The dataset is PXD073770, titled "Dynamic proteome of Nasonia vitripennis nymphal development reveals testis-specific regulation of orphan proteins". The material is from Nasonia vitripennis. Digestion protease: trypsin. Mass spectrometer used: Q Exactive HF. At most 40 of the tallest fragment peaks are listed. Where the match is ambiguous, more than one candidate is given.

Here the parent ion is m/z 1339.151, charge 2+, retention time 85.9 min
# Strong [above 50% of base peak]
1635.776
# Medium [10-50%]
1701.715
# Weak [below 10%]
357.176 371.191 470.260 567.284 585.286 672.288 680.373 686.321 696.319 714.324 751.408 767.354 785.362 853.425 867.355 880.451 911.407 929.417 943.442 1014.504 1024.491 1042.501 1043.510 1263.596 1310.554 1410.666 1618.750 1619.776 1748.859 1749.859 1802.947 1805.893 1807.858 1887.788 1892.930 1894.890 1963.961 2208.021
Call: LGAEVDEASGIPQFGYYEAISSFAR
Posterior probability: 0.90
Next best: none in contention
Modified residues: none
Elemental formula: C121H177N29O40
Theoretical neutral mass: 2676.2708 Da
Matched intensity: 79%
Bonds covered: 15 of 24
Precursor neutral mass: 2676.287 Da
Residues whose order the peaks leave open: L1-E4, P12-Q13, G15-Y16, S21-R25
Fragment assignments:
357.18: int(GAEV)
371.19: b4
470.26: b5
567.28: y5
585.29: b6
680.37: y6
696.32: b7-H2O
714.32: b7
751.41: y7
767.35: b8-H2O
785.36: b8
880.45: y8
911.41: b10-H2O
929.42: b10
1014.50: a11
1024.49: b11-H2O
1042.50: b11
1043.51: y9
1263.60: y11
1410.67: y12
1618.75: y14-NH3
1635.78: y14
1748.86: y15
1749.86: y15 13C
1805.89: y16
1963.96: y18
2208.02: y20